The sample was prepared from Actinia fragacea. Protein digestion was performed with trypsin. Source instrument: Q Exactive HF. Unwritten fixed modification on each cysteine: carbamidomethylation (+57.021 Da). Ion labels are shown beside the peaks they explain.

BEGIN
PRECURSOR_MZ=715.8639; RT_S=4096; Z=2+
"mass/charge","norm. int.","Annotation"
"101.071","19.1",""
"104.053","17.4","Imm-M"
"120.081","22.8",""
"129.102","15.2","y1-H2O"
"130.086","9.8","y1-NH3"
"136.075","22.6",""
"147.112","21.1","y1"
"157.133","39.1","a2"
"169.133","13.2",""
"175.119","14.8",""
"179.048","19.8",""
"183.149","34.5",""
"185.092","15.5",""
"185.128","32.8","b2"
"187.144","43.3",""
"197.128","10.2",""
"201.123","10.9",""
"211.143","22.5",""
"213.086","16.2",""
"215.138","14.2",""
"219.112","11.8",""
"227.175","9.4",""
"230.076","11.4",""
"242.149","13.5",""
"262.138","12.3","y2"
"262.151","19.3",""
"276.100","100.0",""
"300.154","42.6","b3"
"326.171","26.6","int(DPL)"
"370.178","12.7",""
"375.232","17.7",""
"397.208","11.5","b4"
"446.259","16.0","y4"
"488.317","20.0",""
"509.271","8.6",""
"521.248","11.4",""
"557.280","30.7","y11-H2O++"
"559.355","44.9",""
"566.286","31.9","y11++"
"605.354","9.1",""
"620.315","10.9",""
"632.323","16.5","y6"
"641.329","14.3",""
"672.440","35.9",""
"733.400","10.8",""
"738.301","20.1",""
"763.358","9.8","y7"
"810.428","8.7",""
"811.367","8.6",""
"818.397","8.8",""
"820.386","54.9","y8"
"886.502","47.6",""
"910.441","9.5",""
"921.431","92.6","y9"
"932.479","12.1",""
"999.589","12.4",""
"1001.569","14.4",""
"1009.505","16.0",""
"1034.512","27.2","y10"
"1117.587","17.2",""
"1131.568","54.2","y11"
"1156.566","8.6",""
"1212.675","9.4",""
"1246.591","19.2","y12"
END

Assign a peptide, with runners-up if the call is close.
1) LADPLTGMADALDK [99%]

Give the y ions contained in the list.
y1, y2, y4, y6, y7, y8, y9, y10, y11 and y12.